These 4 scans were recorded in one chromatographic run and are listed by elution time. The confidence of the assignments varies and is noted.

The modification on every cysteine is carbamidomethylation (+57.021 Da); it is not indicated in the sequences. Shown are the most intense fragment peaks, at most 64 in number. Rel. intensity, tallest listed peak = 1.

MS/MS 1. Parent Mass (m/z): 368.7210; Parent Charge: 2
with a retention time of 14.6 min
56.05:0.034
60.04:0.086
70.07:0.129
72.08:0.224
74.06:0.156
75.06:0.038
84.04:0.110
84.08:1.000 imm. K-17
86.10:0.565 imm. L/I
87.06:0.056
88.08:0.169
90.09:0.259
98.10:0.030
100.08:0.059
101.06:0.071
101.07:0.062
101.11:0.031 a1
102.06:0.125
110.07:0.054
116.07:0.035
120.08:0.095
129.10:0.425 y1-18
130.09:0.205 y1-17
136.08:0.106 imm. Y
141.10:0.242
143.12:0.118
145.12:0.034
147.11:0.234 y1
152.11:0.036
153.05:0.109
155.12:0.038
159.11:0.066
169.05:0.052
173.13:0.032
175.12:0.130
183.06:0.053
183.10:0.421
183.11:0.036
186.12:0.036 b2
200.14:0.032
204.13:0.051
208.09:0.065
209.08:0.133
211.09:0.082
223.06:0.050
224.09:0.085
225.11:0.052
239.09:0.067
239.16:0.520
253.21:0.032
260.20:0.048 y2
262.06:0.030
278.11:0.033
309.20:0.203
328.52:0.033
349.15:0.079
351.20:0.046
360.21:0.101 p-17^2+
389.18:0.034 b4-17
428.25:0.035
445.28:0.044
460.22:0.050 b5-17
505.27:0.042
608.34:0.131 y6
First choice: KGGYAIK, 90%

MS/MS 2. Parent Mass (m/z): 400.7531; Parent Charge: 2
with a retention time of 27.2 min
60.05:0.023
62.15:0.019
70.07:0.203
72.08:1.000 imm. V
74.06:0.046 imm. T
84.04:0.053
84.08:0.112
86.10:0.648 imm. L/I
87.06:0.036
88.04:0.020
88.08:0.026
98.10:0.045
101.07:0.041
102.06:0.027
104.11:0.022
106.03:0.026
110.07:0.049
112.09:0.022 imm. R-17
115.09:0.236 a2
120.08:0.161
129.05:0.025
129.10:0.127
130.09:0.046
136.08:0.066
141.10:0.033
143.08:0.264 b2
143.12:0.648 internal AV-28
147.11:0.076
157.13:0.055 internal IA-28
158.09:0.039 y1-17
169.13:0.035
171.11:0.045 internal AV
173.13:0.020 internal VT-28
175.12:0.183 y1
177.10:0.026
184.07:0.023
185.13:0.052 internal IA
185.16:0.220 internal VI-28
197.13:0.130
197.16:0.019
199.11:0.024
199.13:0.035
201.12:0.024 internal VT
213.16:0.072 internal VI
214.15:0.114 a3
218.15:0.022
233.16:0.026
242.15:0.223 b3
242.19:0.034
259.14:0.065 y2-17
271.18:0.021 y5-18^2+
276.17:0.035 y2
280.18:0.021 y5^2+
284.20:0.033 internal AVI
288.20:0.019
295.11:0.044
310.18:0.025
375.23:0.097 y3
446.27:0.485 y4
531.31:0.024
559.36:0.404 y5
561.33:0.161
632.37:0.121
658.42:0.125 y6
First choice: AAVIAVTR, 99%

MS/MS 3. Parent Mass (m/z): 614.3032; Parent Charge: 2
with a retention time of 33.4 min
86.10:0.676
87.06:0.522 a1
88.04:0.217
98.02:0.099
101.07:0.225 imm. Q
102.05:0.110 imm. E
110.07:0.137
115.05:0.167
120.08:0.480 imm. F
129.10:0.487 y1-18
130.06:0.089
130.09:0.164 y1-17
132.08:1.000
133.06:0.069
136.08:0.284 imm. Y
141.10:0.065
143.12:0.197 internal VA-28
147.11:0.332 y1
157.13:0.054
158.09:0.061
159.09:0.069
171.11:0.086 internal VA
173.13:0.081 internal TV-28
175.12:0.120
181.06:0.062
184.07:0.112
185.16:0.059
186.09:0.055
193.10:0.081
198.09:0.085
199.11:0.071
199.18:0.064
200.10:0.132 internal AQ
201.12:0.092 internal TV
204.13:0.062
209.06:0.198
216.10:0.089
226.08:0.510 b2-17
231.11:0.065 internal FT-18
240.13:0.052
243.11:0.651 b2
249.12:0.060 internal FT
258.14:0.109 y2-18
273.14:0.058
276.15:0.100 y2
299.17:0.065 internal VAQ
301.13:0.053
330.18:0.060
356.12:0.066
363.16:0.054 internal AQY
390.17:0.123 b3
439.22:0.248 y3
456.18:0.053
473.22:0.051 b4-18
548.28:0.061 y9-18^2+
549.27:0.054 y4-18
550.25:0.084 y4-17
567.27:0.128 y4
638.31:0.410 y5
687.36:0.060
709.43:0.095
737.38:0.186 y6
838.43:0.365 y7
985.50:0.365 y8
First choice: NQFTVAQYEK, 99%

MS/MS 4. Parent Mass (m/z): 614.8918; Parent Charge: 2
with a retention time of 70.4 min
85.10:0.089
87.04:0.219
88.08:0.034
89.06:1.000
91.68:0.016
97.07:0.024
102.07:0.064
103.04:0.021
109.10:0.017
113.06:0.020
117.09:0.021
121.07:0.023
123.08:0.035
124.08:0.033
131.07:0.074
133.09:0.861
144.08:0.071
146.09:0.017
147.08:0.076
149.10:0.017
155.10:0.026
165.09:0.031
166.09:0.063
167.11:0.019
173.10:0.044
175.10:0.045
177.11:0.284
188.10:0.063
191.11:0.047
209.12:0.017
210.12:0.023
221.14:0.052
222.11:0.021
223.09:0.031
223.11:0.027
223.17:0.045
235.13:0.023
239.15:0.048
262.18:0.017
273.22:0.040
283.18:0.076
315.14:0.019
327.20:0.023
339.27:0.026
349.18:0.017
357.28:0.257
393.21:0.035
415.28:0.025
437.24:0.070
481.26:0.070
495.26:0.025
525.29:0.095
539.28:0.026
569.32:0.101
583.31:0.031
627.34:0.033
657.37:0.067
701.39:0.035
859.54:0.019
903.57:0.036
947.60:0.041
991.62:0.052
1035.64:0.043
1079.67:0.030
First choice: no peptide assigned

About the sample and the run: Sample conditions: material: liver. enzyme=trypsin. Precursors were fragmented using HCD.